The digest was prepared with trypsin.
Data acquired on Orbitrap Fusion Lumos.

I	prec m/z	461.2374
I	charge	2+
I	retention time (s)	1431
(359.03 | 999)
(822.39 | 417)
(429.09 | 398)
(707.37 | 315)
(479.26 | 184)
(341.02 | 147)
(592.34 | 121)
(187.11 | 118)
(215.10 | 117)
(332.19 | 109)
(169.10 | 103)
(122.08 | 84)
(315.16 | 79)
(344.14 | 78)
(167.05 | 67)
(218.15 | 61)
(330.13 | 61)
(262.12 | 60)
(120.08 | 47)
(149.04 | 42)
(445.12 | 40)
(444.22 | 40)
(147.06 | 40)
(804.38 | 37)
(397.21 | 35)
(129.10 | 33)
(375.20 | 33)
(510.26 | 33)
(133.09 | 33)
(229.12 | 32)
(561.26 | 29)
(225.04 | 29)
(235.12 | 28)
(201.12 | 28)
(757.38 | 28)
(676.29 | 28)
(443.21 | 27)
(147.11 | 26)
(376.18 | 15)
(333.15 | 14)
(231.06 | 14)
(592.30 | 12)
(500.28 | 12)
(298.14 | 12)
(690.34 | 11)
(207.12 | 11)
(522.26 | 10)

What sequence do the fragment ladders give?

The precursor's neutral mass is 920.460 Da, given m/z 461.2374 and charge 2+.

The y series goes from the C-terminus, and its starting value is water plus a proton (19.018):
y1 147.11: +128.09 = K
y2 218.15: +71.04 = A
y3 332.19: +114.04 = N
y4 479.26: +147.07 = F
y5 592.34: +113.08 = L/I
y6 707.37: +115.03 = D
y7 822.39: +115.02 = D
What is left from the last y ion to MH+: 99.08 = V

b ladder, starting at 1.007 for a proton, read from the N-terminus:
b2 215.10: +214.09 = a gap consistent with D + V
b3 330.13: +115.03 = D
b4 443.21: +113.08 = L/I

Matched to VDDLFNAK, 920.460 Da calc. Telling L from I takes more than these masses.

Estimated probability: 99%
Labelled peaks: 822.39 [y7+]; 707.37 [y6+]; 479.26 [y4+]; 592.34 [y5+]; 187.11 [a2+]; 215.10 [b2+]; 332.19 [y3+]; 315.16 [y3-NH3+]; 344.14 [int DDL]; 218.15 [y2+]; 330.13 [b3+]; 262.12 [int FN]; 120.08 [imm F]; 804.38 [y7-H2O+]; 129.10 [y1-H2O+]; 375.20 [int LFN]; 229.12 [int DL]; 201.12 [y2-NH3+]; 443.21 [b4+]; 147.11 [y1+]; 376.18 [int DLF]; 333.15 [int FNA]; 231.06 [int DD]; 690.34 [y6-NH3+]